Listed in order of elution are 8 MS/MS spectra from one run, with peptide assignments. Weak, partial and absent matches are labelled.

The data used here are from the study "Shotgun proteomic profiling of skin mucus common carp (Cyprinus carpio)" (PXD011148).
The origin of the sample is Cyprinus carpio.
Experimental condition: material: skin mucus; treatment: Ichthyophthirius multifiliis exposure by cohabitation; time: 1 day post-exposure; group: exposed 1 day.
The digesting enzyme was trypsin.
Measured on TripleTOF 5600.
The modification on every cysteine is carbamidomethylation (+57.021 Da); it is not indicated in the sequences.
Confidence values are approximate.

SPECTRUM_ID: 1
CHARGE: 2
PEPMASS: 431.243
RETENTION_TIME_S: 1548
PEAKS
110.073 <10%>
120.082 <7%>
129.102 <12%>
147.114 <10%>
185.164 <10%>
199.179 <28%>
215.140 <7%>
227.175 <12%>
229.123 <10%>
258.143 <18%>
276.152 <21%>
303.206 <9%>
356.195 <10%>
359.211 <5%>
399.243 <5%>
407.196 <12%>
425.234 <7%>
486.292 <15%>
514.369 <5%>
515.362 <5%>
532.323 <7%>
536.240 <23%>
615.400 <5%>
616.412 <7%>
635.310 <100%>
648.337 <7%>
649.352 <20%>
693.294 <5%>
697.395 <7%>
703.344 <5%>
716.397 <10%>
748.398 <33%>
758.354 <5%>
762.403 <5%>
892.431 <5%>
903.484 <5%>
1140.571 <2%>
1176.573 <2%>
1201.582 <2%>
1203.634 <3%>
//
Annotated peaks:
- 147.114: y1 +K
- 276.152: y2 +E
- 407.196: y3 +M
- 536.240: y4 +E
- 635.310: y5 +V
- 748.398: y6 +L
- 227.175: b2 +LL
- 129.102: y1-H2O
- 258.143: y2-H2O
- 199.179: a2
Best match: LLVEMEK (firm)

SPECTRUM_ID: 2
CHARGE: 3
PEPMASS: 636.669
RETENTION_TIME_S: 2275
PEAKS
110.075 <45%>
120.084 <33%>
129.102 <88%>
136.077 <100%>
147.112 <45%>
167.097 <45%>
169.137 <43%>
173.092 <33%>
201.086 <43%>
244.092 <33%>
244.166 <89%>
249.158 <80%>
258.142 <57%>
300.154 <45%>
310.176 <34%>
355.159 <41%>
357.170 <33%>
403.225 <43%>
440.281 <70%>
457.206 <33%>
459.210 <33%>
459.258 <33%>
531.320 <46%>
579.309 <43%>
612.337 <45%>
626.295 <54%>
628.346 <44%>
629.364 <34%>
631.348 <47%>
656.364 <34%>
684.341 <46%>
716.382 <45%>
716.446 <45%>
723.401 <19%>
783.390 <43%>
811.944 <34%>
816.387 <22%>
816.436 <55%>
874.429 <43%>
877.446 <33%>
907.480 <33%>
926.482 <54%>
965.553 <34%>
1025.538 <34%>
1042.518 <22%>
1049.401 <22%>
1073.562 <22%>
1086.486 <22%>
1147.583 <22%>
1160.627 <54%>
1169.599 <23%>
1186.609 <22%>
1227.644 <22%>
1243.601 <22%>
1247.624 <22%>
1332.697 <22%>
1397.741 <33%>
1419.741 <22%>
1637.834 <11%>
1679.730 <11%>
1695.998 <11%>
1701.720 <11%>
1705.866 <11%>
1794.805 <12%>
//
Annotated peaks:
- 147.112: y1 +K
- 244.166: y2 +P
- 440.281: y4 +PV
- 249.158: y5++ +G
- 201.086: b2 +AE
- 1243.601: b12
- 783.390: b16++
- 129.102: y1-H2O
- 173.092: a2
Best match: AESQKCLGKGSPAPGPVPK (tentative); alternatively YLAEVATGDEKTEIIQK (speculative)

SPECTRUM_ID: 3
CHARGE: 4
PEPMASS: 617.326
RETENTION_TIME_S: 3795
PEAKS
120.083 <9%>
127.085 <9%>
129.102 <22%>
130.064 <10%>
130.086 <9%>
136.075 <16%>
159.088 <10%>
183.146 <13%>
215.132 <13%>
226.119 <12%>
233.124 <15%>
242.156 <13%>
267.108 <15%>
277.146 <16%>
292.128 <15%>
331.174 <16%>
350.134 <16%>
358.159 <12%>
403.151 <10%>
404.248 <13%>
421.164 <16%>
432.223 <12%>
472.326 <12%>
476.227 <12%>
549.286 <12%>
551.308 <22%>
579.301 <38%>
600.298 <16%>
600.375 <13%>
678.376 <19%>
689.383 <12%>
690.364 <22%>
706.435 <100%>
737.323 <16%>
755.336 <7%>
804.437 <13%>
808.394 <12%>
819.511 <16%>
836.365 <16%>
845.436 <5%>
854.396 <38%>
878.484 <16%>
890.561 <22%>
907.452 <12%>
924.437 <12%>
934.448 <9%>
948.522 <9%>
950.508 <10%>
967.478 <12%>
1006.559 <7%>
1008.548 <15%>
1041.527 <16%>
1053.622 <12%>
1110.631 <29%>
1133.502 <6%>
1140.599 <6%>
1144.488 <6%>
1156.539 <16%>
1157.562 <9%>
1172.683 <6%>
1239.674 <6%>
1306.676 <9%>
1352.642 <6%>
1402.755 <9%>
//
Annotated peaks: -
Best match: unassigned

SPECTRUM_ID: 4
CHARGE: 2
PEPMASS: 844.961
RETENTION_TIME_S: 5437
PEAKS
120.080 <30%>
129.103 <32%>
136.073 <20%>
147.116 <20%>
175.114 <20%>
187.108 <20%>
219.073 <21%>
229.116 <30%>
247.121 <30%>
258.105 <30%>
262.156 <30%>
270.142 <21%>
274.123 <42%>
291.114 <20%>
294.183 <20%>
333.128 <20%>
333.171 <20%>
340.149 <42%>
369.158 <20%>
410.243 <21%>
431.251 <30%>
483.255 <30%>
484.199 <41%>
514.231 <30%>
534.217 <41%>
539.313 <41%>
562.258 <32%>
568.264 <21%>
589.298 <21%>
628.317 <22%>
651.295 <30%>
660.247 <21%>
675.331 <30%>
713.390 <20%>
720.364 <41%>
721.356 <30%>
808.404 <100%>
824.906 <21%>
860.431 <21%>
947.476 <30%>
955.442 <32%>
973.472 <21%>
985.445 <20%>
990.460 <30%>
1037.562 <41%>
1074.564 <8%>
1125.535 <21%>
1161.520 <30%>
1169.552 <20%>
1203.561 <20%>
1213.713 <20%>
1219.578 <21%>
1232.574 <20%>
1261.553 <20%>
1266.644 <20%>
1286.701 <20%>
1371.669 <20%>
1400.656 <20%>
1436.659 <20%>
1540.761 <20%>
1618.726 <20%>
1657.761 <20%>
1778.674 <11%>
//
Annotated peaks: -
Best match: unknown

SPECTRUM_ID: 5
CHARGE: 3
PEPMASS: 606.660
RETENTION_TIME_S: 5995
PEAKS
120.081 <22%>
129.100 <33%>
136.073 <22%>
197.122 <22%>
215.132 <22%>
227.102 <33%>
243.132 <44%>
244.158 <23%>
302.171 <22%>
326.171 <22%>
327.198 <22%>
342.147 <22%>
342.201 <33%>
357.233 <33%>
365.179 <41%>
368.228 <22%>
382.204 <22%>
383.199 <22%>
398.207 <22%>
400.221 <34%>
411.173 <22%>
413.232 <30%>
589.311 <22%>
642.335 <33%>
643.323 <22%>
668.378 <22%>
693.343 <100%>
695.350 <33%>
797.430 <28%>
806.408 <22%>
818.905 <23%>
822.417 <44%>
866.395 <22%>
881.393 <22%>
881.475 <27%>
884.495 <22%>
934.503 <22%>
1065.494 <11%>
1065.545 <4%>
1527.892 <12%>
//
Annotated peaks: -
Best match: no reliable match

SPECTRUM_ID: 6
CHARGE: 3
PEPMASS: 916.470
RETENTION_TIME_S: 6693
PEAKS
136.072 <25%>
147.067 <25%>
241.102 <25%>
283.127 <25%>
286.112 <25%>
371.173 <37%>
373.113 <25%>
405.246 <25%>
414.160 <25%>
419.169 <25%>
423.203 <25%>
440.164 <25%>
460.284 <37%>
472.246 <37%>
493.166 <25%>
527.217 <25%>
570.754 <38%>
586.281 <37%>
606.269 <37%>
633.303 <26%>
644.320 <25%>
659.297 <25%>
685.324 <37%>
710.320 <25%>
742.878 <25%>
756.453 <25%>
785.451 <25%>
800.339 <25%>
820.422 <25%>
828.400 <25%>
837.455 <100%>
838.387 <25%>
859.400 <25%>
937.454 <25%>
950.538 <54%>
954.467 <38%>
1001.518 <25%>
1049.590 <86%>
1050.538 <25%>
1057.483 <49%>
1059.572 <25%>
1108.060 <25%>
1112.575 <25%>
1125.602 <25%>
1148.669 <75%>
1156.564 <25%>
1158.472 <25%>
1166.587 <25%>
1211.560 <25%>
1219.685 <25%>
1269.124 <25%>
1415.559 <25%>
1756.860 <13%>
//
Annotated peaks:
- 460.284: y4
- 837.455: y7 +FET
- 950.538: y8 +L
- 1049.590: y9 +V
- 1148.669: y10 +V
- 1219.685: y11 +A
- 685.324: b6
- 820.422: y7-NH3
- 570.754: b10-H2O++
- 606.269: b11-H2O++
Best match: RVQDDAEDQTAADLAVVLFETATLR (good)

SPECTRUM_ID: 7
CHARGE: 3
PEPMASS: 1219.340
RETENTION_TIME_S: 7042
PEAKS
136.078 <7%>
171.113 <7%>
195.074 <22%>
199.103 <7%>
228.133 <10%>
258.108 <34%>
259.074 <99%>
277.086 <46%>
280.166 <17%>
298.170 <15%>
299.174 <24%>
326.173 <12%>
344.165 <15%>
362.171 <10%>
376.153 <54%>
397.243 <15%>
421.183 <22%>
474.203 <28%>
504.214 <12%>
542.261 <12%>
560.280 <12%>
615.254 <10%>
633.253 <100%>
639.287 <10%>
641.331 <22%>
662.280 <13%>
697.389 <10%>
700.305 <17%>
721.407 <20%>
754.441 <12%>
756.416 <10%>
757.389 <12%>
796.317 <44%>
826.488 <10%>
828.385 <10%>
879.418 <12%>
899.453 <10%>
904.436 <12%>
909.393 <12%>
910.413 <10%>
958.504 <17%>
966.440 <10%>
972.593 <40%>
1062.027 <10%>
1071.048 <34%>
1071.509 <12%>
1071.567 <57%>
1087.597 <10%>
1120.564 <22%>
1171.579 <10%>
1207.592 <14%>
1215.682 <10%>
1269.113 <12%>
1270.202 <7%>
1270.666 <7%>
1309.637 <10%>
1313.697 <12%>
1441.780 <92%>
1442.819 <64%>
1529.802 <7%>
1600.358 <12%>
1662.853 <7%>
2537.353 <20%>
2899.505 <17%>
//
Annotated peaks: -
Best match: not identified

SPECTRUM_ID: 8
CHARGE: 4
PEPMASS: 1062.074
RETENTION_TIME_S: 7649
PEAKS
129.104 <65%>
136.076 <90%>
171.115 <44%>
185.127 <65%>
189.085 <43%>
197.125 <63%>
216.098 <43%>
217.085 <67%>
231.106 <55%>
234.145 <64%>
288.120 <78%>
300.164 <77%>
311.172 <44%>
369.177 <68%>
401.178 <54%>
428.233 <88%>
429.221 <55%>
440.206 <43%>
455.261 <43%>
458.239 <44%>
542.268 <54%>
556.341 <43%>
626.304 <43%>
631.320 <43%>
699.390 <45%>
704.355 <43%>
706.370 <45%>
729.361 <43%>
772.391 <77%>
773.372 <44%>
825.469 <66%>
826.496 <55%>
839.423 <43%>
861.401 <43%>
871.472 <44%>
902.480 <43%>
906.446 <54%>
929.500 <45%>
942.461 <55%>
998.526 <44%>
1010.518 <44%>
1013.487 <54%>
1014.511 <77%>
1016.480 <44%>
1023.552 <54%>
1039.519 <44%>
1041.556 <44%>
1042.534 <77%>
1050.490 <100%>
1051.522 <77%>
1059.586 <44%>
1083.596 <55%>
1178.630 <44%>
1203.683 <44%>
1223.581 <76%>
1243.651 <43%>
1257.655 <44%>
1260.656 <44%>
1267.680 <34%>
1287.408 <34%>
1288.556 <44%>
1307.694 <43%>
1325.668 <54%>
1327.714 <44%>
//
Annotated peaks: -
Best match: no confident match